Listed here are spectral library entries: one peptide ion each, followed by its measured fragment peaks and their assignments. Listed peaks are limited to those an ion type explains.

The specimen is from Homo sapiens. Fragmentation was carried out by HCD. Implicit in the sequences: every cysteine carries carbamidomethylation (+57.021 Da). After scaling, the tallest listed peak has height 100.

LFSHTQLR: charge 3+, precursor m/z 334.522
517.311, Intensität 100 y4
327.688, Intensität 61 y5++
318.683, Intensität 54 y5-H2O++
120.081, Intensität 50 imm(F)
362.199, Intensität 45 y6-H2O++
371.205, Intensität 41 y6++
225.099, Intensität 34 int SH
110.072, Intensität 31 imm(H)
444.739, Intensität 31 y7++
654.370, Intensität 29 y5
416.263, Intensität 21 y3
435.734, Intensität 19 y7-H2O++
175.119, Intensität 16 y1
233.165, Intensität 14 a2
207.113, Intensität 14 int FS-CO
741.402, Intensität 13 y6
499.300, Intensität 10 y4-H2O
288.204, Intensität 8 y2
197.104, Intensität 7 int SH-CO
354.155, Intensität 7 int FSH-H2O
636.359, Intensität 5 y5-H2O
372.167, Intensität 5 int FSH
235.108, Intensität 5 int FS
207.088, Intensität 4 int SH-H2O
271.177, Intensität 4 y2-NH3
723.386, Intensität 4 y6-H2O
158.093, Intensität 4 y1-NH3
399.235, Intensität 4 y3-NH3
637.348, Intensität 3 y5-NH3
239.113, Intensität 3 int HT
230.115, Intensität 3 int TQ
326.148, Intensität 2 int SHT
Match probability: 99%

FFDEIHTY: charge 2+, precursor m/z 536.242
120.081, Intensität 100 imm(F)
267.149, Intensität 41 a2
420.188, Intensität 16 y3
110.072, Intensität 15 imm(H)
777.340, Intensität 15 y6
402.177, Intensität 14 y3-H2O
495.219, Intensität 11 int DEIH
759.330, Intensität 10 y6-H2O
239.114, Intensität 7 int HT
924.407, Intensität 6 y7
251.150, Intensität 5 int IH
136.076, Intensität 5 imm(Y)
295.144, Intensität 4 b2
515.260, Intensität 4 y4-H2O
906.396, Intensität 3 y7-H2O
662.314, Intensität 3 y5
283.128, Intensität 3 y2
533.272, Intensität 3 y4
245.076, Intensität 3 int DE
644.304, Intensität 2 y5-H2O
380.193, Intensität 2 int EIH
263.102, Intensität 2 int FD
410.170, Intensität 2 b3
392.145, Intensität 2 int FDE
211.120, Intensität 2 int HT-CO
352.198, Intensität 1 int IHT
Match probability: 99%

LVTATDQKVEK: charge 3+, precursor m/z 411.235
185.165, Intensität 100 a2
145.097, Intensität 53 int TA-CO
847.451, Intensität 32 y7
173.092, Intensität 31 int TA
424.229, Intensität 21 y7++
510.272, Intensität 19 y9++
129.102, Intensität 19 y1-H2O
213.160, Intensität 18 b2
147.113, Intensität 18 y1
746.403, Intensität 17 y6
631.377, Intensität 15 y5
130.086, Intensität 12 y1-NH3
258.145, Intensität 12 y2-H2O
307.678, Intensität 11 y5-NH3++
375.224, Intensität 11 y3
614.353, Intensität 10 y5-NH3
501.269, Intensität 10 y9-H2O++
459.748, Intensität 10 y8++
415.223, Intensität 9 y7-H2O++
918.489, Intensität 7 y8
307.188, Intensität 6 y5-H2O++
276.157, Intensität 6 y2
450.740, Intensität 6 y8-H2O++
503.324, Intensität 6 y4
217.081, Intensität 5 int TD
613.365, Intensität 5 y5-H2O
201.123, Intensität 5 int VT
316.192, Intensität 4 y5++
183.113, Intensität 4 int VT-H2O
345.140, Intensität 3 int TDQ
471.252, Intensität 3 int DQKV
173.129, Intensität 3 int VT-CO
550.800, Intensität 3 y10-H2O++
257.160, Intensität 3 int QK
244.093, Intensität 3 int DQ
473.236, Intensität 3 int TDQK
559.807, Intensität 3 y10++
229.117, Intensität 3 int VE
372.188, Intensität 2 int DQK
Match probability: 99%

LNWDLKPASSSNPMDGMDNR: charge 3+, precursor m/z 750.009
935.370, Intensität 100 y8
707.277, Intensität 75 y6
468.189, Intensität 69 y8++
592.250, Intensität 69 y5
289.162, Intensität 52 y2
228.134, Intensität 42 b2
159.092, Intensität 35 imm(W)
838.315, Intensität 33 y7
529.240, Intensität 19 b4
1313.648, Intensität 17 b12
211.107, Intensität 14 b2-NH3
1478.598, Intensität 14 y14
642.327, Intensität 13 b5
201.105, Intensität 12 int PM-CO
344.127, Intensität 12 int PMD
302.112, Intensität 11 int WD
512.211, Intensität 10 b4-NH3
1010.945, Intensität 9 y18++
404.189, Intensität 8 y3
1049.411, Intensität 8 y9
416.155, Intensität 7 int NWD
175.119, Intensität 7 y1
301.130, Intensität 7 int NW
200.139, Intensität 7 a2
1199.606, Intensität 7 b11
544.233, Intensität 7 int PASSSN
415.197, Intensität 7 int WDL
242.186, Intensität 6 int LK
647.215, Intensität 6 int PMDGMD
1181.586, Intensität 6 b11-H2O
229.099, Intensität 6 int PM
272.136, Intensität 6 y2-NH3
Match probability: 99%